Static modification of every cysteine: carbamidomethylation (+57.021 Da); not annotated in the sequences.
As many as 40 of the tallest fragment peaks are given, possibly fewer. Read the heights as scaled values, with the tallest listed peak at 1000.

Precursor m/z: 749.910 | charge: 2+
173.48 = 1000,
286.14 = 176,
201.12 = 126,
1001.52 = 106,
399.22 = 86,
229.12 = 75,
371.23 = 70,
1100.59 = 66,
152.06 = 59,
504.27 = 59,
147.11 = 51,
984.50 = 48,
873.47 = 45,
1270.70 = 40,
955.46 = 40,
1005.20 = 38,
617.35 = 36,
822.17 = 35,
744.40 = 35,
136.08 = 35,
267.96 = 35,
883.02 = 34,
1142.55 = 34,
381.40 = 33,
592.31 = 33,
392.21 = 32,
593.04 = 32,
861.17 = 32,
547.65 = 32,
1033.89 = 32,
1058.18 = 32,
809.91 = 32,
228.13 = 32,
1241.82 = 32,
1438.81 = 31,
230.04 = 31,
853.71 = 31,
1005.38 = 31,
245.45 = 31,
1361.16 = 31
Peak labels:
147.11,y1
504.27,y4
617.35,y5
873.47,y7
1001.52,y8
1100.59,y9
1270.70,y11
229.12,b2
286.14,b3
399.22,b4
371.23,y3-H2O
984.50,y8-NH3
201.12,a2
Interpretation: DLGLVQQQIDIEK
Confidence: firm, 99%
PTMs: none
Chemical formula: C65H111N17O23
Calculated monoisotopic mass: 1497.8039 Da
Share of listed intensity explained: 34%
Cleavages seen: 8 of 12

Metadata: Organism: Chlamydomonas reinhardtii. Experimental condition: material: soluble secretome of mating gametes; extract: SDS-PAGE gel slice, tryptic digest. The digest was prepared with trypsin. Peptides were fragmented with HCD and the spectra were recorded on Orbitrap Fusion.